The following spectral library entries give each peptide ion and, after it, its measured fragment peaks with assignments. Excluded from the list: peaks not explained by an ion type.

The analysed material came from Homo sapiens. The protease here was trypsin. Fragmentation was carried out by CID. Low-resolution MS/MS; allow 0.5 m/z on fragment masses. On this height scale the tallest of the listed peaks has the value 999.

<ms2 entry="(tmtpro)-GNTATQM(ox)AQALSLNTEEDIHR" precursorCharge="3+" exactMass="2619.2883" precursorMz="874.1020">
<mz>647.77 1213.57 1214.56 852.73 1013.48 512.74 1126.57 1014.46 1326.64 1327.67 899.46 749.46 1223.59 1127.55 1095.51 1397.66 607.39 798.37 900.41 669.28 1294.62 540.31 577.29 1408.72 1407.72 425.25 476.32 1196.56 1024.51 638.79 1398.65 750.38 664.25 1025.48 1096.47 312.26</mz>
<intensity>999 709 452 423 419 361 317 280 221 197 195 192 158 158 154 149 139 137 133 127 114 103 102 101 99 96 95 95 94 92 87 83 82 70 68 67</intensity>
<assignment>"b10++" "y10+" "y10+ M+1" "b14-H2O++" "y8+" "b7++" "y9+" "y8+ M+1" "y11+" "y11+ M+1" "y7+" "b5+" "b9+ or b20++" "y9+ M+1" "b8+" "y12+" "y10++" "y6+" "y7+ M+1" "y5+" "b10+" "y4+" "b3+" "b11+ M+1" "b11+" "y3+" "b2+" "y10-NH3+" "b7+" "b10-H2O++" "y12+ M+1" "b5+ M+1" "y11++" "b7+ M+1" "b8+ M+1" "y2+"</assignment>
</ms2>
Est. probability: 99%

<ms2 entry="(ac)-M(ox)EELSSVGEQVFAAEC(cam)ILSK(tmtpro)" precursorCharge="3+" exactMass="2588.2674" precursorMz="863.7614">
<mz>816.38 451.34 538.32 651.40 928.02 561.21 817.31 648.27 1069.98 971.48 1200.50 1247.56 833.34 448.16 539.27 849.89 562.11</mz>
<intensity>999 625 527 302 285 253 189 158 135 129 124 115 113 103 98 97 93</intensity>
<assignment>"b7-H2O+" "y1+" "y2+" "y3+" "y14++" "b4+" "b7-H2O+ M+1" "b5+" "b19++" "y15++" "y19++" "b11+" "b15++" "b3+" "y2+ M+1" "y12++" "b4+ M+1"</assignment>
</ms2>
Est. probability: 99%